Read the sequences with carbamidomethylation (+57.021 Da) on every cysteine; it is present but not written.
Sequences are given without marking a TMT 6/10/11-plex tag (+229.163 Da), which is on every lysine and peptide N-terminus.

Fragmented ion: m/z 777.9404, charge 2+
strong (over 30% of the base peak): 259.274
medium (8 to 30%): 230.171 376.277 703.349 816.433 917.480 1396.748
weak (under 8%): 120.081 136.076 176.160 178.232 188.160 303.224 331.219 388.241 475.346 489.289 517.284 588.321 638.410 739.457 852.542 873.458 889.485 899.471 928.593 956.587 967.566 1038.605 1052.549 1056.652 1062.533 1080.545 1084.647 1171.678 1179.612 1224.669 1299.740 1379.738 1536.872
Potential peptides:
* TGEADLTYVK (secure, 99%)
PTMs: only the fixed ones | Error: -2.8 ppm | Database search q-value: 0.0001 | Taxon: Bacillus subtilis | Neutral mass: 1553.866 Da | Stretches of unproven order: none
Explained peaks: imm Y at 136.076, tag ion at 230.171, a1+ at 303.224, b1+ at 331.219, y1+ at 376.277, b2+ at 388.241, y2+ at 475.346, a3+ at 489.289, b3+ at 517.284, b4+ at 588.321, y3+ at 638.410, b5+ at 703.349, y4+ at 739.457, b6+ at 816.433, y5+ at 852.542, a7+ at 889.485, b7-H2O+ at 899.471, b7+ at 917.480, y6+ at 967.566, y7+ at 1038.605, a8+ at 1052.549, b8-H2O+ at 1062.533, b8+ at 1080.545, b9+ at 1179.612, y9+ at 1224.669

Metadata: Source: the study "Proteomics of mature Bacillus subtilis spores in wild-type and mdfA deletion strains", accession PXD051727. This one is from Bacillus subtilis PY79. Experimental condition: strain: PY79; material: mature spores; extract: high pH reversed-phase peptide fraction; fraction: 3. Peptides were generated by digestion with trypsin. Instrument of acquisition: Orbitrap Fusion.